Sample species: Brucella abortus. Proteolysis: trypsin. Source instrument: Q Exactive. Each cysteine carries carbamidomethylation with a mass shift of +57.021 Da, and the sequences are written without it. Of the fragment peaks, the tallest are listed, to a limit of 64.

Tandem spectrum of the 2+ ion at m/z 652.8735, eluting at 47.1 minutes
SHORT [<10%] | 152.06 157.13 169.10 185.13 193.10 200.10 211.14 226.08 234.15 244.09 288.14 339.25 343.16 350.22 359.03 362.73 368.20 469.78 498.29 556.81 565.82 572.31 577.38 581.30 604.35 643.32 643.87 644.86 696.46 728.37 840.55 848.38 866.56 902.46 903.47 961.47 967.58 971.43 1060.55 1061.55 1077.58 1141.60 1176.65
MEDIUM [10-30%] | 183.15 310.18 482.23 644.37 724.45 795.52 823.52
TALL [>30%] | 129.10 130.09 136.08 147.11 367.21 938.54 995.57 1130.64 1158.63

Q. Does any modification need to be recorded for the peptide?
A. No, none to report.

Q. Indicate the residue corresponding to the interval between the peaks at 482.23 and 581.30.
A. Spacing 99.07 -> valine (V), residue mass 99.07.

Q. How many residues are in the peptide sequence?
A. The peptide is 11 residues long.

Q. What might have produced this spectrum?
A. PIRPLFVDGYK
Match confidence: secure
Close rivals: none

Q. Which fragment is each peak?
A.
129.10,y1-18
130.09,y1-17
136.08,immonium Y
147.11,y1
183.15,a2
211.14,b2
310.18,y2
339.25,a3
350.22,b3-17
362.73,b6^2
469.78,b8^2
482.23,y4
498.29,b9^2
572.31,int(PLFVD)
577.38,b5
581.30,y5
604.35,y10^2
643.87,precursor-18^2
644.37,precursor-18^2 13C
696.46,a6
724.45,b6
795.52,a7
823.52,b7
938.54,b8
967.58,a9
995.57,b9
1077.58,y9-17
1130.64,a10
1141.60,b10-17
1158.63,b10

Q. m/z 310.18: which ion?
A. Peak at m/z 310.18, assigned y2: the last 2 residues (YK), charge 1+.